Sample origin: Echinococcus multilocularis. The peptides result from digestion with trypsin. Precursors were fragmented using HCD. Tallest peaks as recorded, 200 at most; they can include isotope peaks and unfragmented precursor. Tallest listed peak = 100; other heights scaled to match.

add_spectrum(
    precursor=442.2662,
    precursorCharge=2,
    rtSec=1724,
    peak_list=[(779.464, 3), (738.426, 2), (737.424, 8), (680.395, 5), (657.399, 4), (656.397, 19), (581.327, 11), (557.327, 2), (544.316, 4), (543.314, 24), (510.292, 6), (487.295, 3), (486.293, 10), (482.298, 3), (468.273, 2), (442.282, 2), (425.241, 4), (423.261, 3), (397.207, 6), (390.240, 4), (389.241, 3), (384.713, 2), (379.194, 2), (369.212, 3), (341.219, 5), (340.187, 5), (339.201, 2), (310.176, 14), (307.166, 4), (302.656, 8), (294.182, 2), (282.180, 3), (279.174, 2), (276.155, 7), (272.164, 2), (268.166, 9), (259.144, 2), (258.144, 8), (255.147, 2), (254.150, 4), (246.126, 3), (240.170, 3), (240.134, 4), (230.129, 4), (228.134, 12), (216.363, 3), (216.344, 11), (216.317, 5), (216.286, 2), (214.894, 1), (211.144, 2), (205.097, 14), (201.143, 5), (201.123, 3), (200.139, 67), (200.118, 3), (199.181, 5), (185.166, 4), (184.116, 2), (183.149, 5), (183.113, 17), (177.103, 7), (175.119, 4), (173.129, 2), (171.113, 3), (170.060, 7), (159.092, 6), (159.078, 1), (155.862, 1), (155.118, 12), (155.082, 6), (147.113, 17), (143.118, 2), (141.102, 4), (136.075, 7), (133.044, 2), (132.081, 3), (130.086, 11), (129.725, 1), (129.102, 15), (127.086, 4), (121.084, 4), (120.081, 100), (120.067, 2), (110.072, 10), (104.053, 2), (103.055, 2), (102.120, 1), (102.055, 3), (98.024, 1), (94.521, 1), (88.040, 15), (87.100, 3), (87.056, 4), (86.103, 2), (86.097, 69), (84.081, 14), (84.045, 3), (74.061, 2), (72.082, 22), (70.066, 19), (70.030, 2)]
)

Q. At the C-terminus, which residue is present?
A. It is lysine (K).

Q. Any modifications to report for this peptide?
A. No, none.

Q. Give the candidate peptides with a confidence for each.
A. NLLGPLEK (confidence 99%)

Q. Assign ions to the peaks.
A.
  147.113 y1
  276.155 y2
  389.241 y3
  486.293 y4
  543.314 y5
  272.164 y5++
  656.397 y6
  228.134 b2
  341.219 b3
  737.424 b7
  129.102 y1-H2O
  130.086 y1-NH3
  258.144 y2-H2O
  87.056 a1
  200.139 a2
  268.166 int LGP
  340.187 int PLE
  397.207 int GPLE
  70.066 immonium P
  84.045 immonium E-H2O
  84.081 immonium K-NH3
  86.097 immonium L/I
  102.055 immonium E
  87.100 immonium L/I M+1
  201.143 a2 M+1
  487.295 y4 M+1
  544.316 y5 M+1
  657.399 y6 M+1
  738.426 b7 M+1

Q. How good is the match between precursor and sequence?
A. The expected m/z is 442.2660, making the error +0.4 ppm.

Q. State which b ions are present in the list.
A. b2, b3 and b7.